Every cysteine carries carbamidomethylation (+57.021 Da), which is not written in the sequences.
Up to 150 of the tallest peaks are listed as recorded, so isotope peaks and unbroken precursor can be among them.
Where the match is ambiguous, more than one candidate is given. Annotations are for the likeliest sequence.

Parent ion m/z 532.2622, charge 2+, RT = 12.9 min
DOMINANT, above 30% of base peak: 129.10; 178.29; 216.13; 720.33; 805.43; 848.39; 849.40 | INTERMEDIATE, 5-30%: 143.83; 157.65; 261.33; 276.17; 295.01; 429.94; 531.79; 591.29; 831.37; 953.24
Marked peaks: 276.17 is y2 +TR, 591.29 is y4 +WE, 720.33 is y5 +E, 848.39 is y6 +Q, 216.13 is b2 +SK, 831.37 is y6-NH3, 849.40 is y6 M+1
Sequence: SKQEWETR (prob. 99%)
PTMs: none
Chemical formula: C45H70N14O16
Precursor mass error: +0.4 ppm
Bonds covered: 4 of 7
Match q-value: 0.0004
Neutral mass: 1062.510 Da

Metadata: organism=Homo sapiens. Experimental condition: strain: HepG2; material: cell lysate; extract: biotinylated RNA probe streptavidin pull-down; fraction: gel band 03. Digestion protease: trypsin. MS used: Orbitrap Fusion Lumos.